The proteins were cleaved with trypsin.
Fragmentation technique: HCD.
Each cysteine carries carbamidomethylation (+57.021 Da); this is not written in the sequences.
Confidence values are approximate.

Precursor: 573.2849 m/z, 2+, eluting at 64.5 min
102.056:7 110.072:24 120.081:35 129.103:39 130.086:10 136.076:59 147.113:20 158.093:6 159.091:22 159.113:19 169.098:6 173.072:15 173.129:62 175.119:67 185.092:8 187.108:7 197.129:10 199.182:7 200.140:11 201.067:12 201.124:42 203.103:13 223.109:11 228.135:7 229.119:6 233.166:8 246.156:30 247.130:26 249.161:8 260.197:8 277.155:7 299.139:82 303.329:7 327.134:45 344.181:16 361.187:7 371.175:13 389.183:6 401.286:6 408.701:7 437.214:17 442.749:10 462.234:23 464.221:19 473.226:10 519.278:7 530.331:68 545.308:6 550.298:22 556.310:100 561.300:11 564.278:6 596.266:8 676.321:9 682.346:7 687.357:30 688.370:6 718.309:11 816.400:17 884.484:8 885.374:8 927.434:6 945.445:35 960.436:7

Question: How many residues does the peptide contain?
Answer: 9 residues long.

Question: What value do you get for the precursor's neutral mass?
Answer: First m/z − 1.00728, then × 2: 1144.555 Da.

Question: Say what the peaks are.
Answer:
y1+ +R	175.119
y3+ +FD	437.214
y4+ +I	550.298
y5+ +H	687.357
y5++	344.181
y6+ +E	816.400
y6++	408.701
y7+ +E	945.445
y7++	473.226
b2+ +SL	201.124
b5+ +EEH	596.266
y1-NH3+	158.093
y7-H2O+	927.434
y7-H2O++	464.221
a2+	173.129
precursor-H2O++	564.278
E immonium	102.056
H immonium	110.072
F immonium	120.081

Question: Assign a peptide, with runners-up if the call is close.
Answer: SLEEHIFDR, 0.99